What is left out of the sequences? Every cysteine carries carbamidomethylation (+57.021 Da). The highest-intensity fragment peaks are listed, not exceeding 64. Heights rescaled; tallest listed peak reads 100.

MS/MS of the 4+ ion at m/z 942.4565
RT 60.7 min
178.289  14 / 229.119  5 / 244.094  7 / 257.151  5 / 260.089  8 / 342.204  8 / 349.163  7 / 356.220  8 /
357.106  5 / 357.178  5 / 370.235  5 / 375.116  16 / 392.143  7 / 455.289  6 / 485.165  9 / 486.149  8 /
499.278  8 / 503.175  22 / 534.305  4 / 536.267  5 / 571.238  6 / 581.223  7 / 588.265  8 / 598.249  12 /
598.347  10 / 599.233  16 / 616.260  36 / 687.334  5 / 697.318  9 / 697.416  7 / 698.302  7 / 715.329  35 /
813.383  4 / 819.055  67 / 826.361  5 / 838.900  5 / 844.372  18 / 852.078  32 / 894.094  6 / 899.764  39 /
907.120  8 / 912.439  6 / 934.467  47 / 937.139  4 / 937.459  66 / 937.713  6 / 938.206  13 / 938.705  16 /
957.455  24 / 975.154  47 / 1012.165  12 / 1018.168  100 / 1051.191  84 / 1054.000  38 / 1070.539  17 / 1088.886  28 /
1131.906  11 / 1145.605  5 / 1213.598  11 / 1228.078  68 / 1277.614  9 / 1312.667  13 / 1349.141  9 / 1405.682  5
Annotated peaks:
m/z 934.467: y8
m/z 536.267: y9++
m/z 838.900: y14++
m/z 912.439: y15++
m/z 1054.000: y17++
m/z 1228.078: y20++
m/z 819.055: y20+++
m/z 1277.614: y21++
m/z 852.078: y21+++
m/z 1349.141: y22++
m/z 899.764: y22+++
m/z 1405.682: y23++
m/z 937.459: y23+++
m/z 975.154: y24+++
m/z 1018.168: y25+++
m/z 1051.191: y26+++
m/z 1088.886: y27+++
m/z 260.089: b3
m/z 375.116: b4
m/z 503.175: b5
m/z 616.260: b6
m/z 715.329: b7
m/z 844.372: b8
m/z 957.455: b9
m/z 1070.539: b10
m/z 1213.598: b11
m/z 1312.667: b12
m/z 357.106: b4-H2O
m/z 485.165: b5-H2O
m/z 486.149: b5-NH3
m/z 598.249: b6-H2O
m/z 599.233: b6-NH3
m/z 697.318: b7-H2O
m/z 698.302: b7-NH3
m/z 826.361: b8-H2O
m/z 588.265: a6
m/z 687.334: a7
m/z 938.206: p-NH3++++
m/z 229.119: internal-VE
m/z 244.094: internal-DQ
m/z 257.151: internal-IE[Methyl]
m/z 342.204: internal-LVE
m/z 349.163: internal-PNH
m/z 356.220: internal-EII
m/z 357.178: internal-DQL
m/z 370.235: internal-IIE[Methyl]
m/z 455.289: internal-LVEI
m/z 499.278: internal-EIIE[Methyl]
Rank 1: SGDDQLVEIIE[Methyl]VPNHPWFVACQFHPEFTSTPR
Chance of being right: 0.40
Neutral mass: 3765.797 Da

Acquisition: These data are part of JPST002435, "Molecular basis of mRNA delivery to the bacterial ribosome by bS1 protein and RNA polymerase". Sample species: Escherichia coli. Sample conditions: fraction: peptide SEC fraction 6. The proteins were cleaved with trypsin. The measurements used Orbitrap Fusion Lumos as the mass spectrometer and HCD for fragmentation.